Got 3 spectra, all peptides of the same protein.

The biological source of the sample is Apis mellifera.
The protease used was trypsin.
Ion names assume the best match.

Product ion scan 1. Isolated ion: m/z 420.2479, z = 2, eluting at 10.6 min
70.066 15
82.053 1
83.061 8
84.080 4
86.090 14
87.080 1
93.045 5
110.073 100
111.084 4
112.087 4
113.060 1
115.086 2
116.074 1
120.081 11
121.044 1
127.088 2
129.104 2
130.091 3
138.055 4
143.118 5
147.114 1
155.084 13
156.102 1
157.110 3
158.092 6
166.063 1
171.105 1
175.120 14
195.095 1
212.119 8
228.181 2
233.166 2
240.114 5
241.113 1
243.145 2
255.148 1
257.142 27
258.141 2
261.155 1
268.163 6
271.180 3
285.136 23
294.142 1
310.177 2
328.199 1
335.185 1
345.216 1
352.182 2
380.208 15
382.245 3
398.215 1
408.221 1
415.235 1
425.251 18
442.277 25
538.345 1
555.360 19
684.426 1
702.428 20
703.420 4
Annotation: 70.07 -> Imm-P, 110.07 -> Imm-H, 112.09 -> Imm-R-NH3, 120.08 -> Imm-F, 127.09 -> internal PG-CO, 155.08 -> internal PG, 157.11 -> y(1)-H2O, 158.09 -> y(1)-NH3, 175.12 -> y(1), 233.17 -> internal FI-CO, 257.14 -> a(2), 258.14 -> a(2) isotope, 261.16 -> internal FI, 268.16 -> internal IPG, 271.18 -> y(2)-NH3, 285.14 -> b(2), 328.20 -> y(3)-NH3, 345.22 -> y(3), 380.21 -> b(3)-H2O, 398.22 -> b(3), 415.24 -> internal FIPG, 425.25 -> y(4)-NH3, 442.28 -> y(4), 538.35 -> y(5)-NH3, 555.36 -> y(5), 702.43 -> y(6), 703.42 -> y(6) isotope
Assignment: HFIPGLR 99%

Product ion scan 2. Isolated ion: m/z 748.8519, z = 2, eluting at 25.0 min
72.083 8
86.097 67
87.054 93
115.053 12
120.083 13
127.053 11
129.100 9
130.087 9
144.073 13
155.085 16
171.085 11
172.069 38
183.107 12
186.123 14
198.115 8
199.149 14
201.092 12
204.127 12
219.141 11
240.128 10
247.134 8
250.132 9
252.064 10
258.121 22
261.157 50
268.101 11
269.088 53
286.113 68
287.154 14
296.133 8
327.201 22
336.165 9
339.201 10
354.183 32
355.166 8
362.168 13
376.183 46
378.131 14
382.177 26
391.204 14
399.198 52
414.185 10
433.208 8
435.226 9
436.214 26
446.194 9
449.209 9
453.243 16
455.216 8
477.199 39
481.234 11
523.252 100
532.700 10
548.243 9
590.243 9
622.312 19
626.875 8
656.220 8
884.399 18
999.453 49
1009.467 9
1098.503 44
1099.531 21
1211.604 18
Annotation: 72.08 -> Imm-V, 86.10 -> Imm-L/I, 87.05 -> a(1), 120.08 -> Imm-F, 129.10 -> y(1)-H2O, 130.09 -> y(1)-NH3, 144.07 -> a(2), 172.07 -> b(2), 186.12 -> y(2)-H2O, 204.13 -> y(2), 258.12 -> a(3), 261.16 -> y(3), 268.10 -> b(3)-H2O, 269.09 -> b(3)-NH3, 286.11 -> b(3), 327.20 -> internal NLV, 362.17 -> internal DFV, 376.18 -> y(4), 378.13 -> internal DDF, 382.18 -> b(4)-NH3, 399.20 -> b(4), 477.20 -> internal VDDF, 481.23 -> b(5)-NH3, 523.25 -> y(5), 622.31 -> y(6), 884.40 -> y(8), 999.45 -> y(9), 1098.50 -> y(10), 1211.60 -> y(11)
Assignment: NGNLVDDFVFDGGK 99%

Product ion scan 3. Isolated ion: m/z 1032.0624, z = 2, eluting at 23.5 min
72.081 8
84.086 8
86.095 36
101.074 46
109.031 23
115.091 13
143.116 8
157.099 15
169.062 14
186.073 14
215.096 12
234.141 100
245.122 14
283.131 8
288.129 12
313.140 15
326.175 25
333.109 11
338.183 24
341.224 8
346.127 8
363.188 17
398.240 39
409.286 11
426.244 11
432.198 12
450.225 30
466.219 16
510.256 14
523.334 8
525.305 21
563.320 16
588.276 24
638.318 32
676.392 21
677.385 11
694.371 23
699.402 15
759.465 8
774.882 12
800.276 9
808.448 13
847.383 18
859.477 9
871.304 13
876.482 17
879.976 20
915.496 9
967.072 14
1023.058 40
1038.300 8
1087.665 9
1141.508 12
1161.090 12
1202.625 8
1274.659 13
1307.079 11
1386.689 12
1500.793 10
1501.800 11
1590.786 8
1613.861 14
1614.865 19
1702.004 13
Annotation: 72.08 -> Imm-V, 86.10 -> Imm-L/I, 101.07 -> Imm-Q, 157.10 -> a(2), 234.14 -> y(2), 313.14 -> b(3), 341.22 -> internal QIV, 363.19 -> y(3), 398.24 -> a(4), 426.24 -> b(4), 432.20 -> y(4)-H2O, 450.23 -> y(4), 525.31 -> b(5), 563.32 -> y(5), 676.39 -> y(6), 677.39 -> y(6) isotope, 694.37 -> b(12) 2+, 915.50 -> b(16) 2+, 1023.06 -> p-H2O 2+, 1274.66 -> b(11), 1500.79 -> b(13), 1501.80 -> b(13) isotope, 1613.86 -> b(14), 1614.87 -> b(14) isotope
Assignment: SPQIVPFRGEYLLLSESK 98%

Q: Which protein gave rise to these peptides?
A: L-2-hydroxyglutarate dehydrogenase, mitochondrial (410999, A0A7M7GZX1).

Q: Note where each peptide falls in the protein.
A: SPQIVPFRGEYLLLSESK (266-283), HFIPGLR (355-361), NGNLVDDFVFDGGK (403-416).

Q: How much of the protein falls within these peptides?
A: Of the 454 residues in the protein, the peptides cover 39, or 9%.